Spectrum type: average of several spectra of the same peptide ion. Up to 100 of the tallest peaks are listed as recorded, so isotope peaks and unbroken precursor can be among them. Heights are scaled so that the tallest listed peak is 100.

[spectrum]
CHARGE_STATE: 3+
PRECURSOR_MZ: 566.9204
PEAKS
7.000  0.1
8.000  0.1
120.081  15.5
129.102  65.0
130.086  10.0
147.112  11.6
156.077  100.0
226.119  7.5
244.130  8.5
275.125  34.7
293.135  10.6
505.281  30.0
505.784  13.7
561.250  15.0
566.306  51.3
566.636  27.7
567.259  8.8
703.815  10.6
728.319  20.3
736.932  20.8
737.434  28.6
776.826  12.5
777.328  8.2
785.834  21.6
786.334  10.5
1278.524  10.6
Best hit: KN(deam)EDIEHSHTVDHH (very likely)
Calculated mass: 1697.7394 Da
Fragment assignments: 156.077 = y1, 226.119 = b2-H2O, 244.130 = b2, 275.125 = y2-H2O, 293.135 = y2, 561.250 = precursor-NH3³⁺, 703.815 = b12²⁺, 728.319 = y12²⁺, 776.826 = y13-H2O²⁺, 777.328 = y13-H2O²⁺ iso1, 785.834 = y13²⁺, 786.334 = y13²⁺ iso1

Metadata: The sample under study is from Escherichia coli. Fragment ions were generated by HCD.